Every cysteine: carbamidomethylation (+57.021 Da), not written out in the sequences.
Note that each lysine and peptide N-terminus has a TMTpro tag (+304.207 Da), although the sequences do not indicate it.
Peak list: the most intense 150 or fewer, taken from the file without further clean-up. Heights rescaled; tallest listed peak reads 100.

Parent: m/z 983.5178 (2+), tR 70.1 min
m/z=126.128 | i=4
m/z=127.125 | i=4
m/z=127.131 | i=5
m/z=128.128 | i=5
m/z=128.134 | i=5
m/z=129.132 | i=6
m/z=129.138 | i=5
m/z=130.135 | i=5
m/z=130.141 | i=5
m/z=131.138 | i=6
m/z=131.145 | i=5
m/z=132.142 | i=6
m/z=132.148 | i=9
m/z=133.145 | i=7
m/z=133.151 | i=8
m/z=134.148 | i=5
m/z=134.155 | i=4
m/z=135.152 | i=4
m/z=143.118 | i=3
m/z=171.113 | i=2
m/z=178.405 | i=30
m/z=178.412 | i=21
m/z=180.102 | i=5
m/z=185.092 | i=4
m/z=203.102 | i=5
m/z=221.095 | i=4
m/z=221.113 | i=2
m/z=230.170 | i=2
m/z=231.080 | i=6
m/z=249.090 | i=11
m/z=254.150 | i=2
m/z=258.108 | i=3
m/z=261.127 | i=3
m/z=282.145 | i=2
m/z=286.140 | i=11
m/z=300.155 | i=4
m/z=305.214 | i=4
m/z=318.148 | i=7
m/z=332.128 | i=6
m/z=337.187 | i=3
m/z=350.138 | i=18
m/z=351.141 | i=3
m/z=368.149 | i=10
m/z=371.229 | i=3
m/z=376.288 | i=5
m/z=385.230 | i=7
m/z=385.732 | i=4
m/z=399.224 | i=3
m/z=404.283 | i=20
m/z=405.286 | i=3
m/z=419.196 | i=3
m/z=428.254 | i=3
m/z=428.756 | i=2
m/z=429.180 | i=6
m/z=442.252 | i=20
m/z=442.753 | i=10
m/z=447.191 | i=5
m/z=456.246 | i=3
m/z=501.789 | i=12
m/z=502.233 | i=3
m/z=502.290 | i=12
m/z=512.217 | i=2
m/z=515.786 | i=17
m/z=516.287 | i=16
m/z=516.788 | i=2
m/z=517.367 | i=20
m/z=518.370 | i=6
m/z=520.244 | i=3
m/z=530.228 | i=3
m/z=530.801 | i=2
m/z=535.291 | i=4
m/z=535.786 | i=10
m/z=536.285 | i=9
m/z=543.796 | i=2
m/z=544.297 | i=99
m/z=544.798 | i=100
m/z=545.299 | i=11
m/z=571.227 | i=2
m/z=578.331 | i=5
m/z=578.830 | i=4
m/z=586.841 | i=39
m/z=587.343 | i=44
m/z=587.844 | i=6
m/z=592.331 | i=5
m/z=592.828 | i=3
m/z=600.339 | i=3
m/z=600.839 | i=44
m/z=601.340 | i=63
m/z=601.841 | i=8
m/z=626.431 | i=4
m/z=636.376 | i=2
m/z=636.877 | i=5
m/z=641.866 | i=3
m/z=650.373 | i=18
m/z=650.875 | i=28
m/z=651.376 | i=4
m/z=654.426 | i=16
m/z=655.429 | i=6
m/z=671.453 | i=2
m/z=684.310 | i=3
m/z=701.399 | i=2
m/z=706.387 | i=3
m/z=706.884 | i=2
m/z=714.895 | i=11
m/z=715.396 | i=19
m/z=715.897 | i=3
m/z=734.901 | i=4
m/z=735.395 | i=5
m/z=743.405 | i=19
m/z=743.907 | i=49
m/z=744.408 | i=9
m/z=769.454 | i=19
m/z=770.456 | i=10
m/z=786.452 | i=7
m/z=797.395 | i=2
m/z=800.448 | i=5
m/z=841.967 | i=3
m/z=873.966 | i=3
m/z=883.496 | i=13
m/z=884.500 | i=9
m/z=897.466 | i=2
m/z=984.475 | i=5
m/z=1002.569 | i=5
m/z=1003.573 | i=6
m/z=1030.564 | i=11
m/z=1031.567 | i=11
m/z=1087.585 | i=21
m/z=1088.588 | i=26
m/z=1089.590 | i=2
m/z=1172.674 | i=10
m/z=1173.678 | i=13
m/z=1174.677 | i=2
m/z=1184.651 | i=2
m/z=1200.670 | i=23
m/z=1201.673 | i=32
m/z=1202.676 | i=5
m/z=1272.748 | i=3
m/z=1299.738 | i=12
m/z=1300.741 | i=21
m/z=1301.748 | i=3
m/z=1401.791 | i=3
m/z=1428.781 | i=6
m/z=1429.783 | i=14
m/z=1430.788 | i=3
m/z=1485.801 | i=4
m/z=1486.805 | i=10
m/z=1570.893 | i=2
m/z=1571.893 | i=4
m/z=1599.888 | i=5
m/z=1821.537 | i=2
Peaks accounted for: 544.80 = b7 2+ isotope | 544.30 = b7 2+ | 601.34 = b8 2+ isotope | 600.84 = b8 2+ | 1201.67 = b8 isotope | 650.88 = b9 2+ isotope | 1088.59 = b7 isotope | 1200.67 = b8 | 1087.59 = b7 | 404.28 = b1 | 517.37 = b2 | 743.41 = b11 2+ | 769.45 = b4 | 650.37 = b9 2+ | 350.14 = y3-H2O | 654.43 = b3 | 1173.68 = a8 isotope | 883.50 = b5 | 1299.74 = b9 | 545.30 = b7 2+ 2nd isotope | 1031.57 = b6 isotope | 1030.56 = b6 | 286.14 = VEG internal | 714.90 = b10 2+ | 1172.67 = a8 | 770.46 = b4 isotope | 368.15 = y3 | 535.79 = b7-NH3 2+ | 536.29 = b7-NH3 2+ isotope | 132.15 = tag reporter | 884.50 = b5 isotope | 133.15 = tag reporter | 601.84 = b8 2+ 2nd isotope | 318.15 = GLM(+15.99) internal | 133.15 = tag reporter | 655.43 = b3 isotope | 131.14 = tag reporter | 1428.78 = b10 | 132.14 = tag reporter | 1003.57 = a6 isotope | 129.13 = tag reporter | 518.37 = b2 isotope | 129.14 = tag reporter | 130.14 = tag reporter | 131.15 = tag reporter | 127.13 = tag reporter | 134.15 = tag reporter | 128.13 = tag reporter | 376.29 = a1 | 1202.68 = b8 2nd isotope | 592.33 = b8-NH3 2+ | 447.19 = EGLM(+15.99) internal | 1002.57 = a6 | 128.13 = tag reporter | 130.14 = tag reporter | 203.10 = y2-H2O | 135.15 = tag reporter | 126.13 = tag reporter | 1485.80 = b11 | 300.16 = EGL internal | 134.16 = tag reporter | 626.43 = a3 | 127.13 = tag reporter | 651.38 = b9 2+ 2nd isotope | 305.21 = cleaved tag | 535.29 = b7-H2O 2+ | 520.24 = y5-H2O | 592.83 = b8-NH3 2+ isotope | 405.29 = b1 isotope | 419.20 = GLM(+15.99)T internal | 706.39 = b10-NH3 2+ | 399.22 = GIVE internal | 351.14 = y3-H2O isotope | 641.87 = b9-NH3 2+ | 1089.59 = b7 2nd isotope | 282.15 = EGL-H2O internal | 706.88 = b10-NH3 2+ isotope | 221.11 = y2 | 1174.68 = a8 2nd isotope
Putative IDs:
* VIHDNFGIVEGLM(+15.99)TT (99%)
Mods: oxidation on M13; Chemical formula: C81[13C]7H141N19[15N]2O27S; Explained intensity: 63%; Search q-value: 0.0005; Protein: Glyceraldehyde-3-phosphate dehydrogenase (GAPDH, P04406); Precursor neutral mass: 1965.021 Da; Stretches of unproven order: none

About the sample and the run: Sample organism: Homo sapiens. Sample details: strain: HCT116; material: cell lysate; extract: soluble fraction after 48-58 °C heat gradient; multiplexed treatments: water control, O-acetyl-ADP-ribose, ADP-ribose, nicotinamide, NAD, AMP (1 mM each). For digestion, trypsin was used. Fragmentation was carried out by HCD, with Orbitrap Fusion Lumos as the instrument.